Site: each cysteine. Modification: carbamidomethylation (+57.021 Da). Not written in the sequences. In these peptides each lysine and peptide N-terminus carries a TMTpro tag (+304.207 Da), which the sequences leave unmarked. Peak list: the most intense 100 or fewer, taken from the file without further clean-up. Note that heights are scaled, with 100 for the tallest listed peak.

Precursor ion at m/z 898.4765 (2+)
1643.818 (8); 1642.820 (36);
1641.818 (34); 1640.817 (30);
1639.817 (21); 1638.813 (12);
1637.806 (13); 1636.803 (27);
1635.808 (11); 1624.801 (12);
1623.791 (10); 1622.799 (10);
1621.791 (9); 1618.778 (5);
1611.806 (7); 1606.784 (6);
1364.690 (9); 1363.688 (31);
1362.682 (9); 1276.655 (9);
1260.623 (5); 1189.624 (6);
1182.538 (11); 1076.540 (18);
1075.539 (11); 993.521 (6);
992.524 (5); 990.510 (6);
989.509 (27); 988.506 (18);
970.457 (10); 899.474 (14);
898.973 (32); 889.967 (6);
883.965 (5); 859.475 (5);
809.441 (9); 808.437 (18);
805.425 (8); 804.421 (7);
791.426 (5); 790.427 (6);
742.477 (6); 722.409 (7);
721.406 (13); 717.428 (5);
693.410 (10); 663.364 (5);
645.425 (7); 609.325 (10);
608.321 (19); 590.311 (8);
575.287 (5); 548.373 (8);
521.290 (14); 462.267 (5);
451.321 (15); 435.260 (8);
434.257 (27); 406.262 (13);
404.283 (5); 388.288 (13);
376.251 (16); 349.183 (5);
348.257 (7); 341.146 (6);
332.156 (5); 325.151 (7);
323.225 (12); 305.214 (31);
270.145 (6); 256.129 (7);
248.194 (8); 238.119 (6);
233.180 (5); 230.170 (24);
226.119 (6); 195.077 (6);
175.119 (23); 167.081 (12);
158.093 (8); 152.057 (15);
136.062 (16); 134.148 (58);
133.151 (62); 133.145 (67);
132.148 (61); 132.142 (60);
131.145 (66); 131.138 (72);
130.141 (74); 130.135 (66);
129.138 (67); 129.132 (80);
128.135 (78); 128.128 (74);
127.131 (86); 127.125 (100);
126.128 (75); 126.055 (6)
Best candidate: ESSLSPSPASSISSR
Confidence: 0.99
Lower-ranked matches: none
PTMs: only the fixed ones | Formula: C68[13C]7H127N19[15N]2O29 | Precursor mass error: +5.6 ppm | Share of listed intensity explained: 68% | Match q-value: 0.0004 | Organism: Mus musculus | Observed mass: 1794.938 Da
Explained peaks:
| m/z | ion |
|---|---|
| 127.125 | tag reporter |
| 127.131 | tag reporter |
| 129.132 | tag reporter |
| 128.135 | tag reporter |
| 126.128 | tag reporter |
| 128.128 | tag reporter |
| 130.141 | tag reporter |
| 131.138 | tag reporter |
| 133.145 | tag reporter |
| 129.138 | tag reporter |
| 130.135 | tag reporter |
| 131.145 | tag reporter |
| 133.151 | tag reporter |
| 132.148 | tag reporter |
| 132.142 | tag reporter |
| 134.148 | tag reporter |
| 305.214 | cleaved tag |
| 434.257 | b1 |
| 175.119 | y1 |
| 608.321 | b3 |
| 988.506 | y10 |
| 808.437 | b5 |
| 521.290 | b2 |
| 721.406 | b4 |
| 406.262 | a1 |
| 1075.539 | y11 |
| 693.410 | a4 |
| 609.325 | b3 M+1 |
| 1362.682 | y14 |
| 809.441 | b5 M+1 |
| 590.311 | b3-H2O |
| 158.093 | y1-NH3 |
| 435.260 | b1 M+1 |
| 256.129 | int SPA |
| 804.421 | y8 |
| 722.409 | b4 M+1 |
| 993.521 | b7 M+1 |
| 790.427 | b5-H2O |
| 238.119 | int SPA-H2O |
| 462.267 | y4 |
| 349.183 | y3 |
| 992.524 | b7 |
| 791.426 | b5-H2O M+1 |
| 332.156 | y3-NH3 |

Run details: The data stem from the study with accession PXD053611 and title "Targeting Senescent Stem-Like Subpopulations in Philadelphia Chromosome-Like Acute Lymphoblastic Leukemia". Species sampled: Mus musculus. Experimental condition: run type: fraction series; material: leukemia cells from xenograft; health: CRLF2-rearranged Ph-like B-cell acute lymphoblastic leukemia; treatment: ruxolitinib in vivo; extract: TiO2 phosphopeptide enrichment; mixed channels: ruxolitinib 0, 3, 7, 28, 56 days in two xenograft models; fraction: 13. Cleaved with trypsin. Mass spectrometer Q Exactive HF, fragmentation HCD.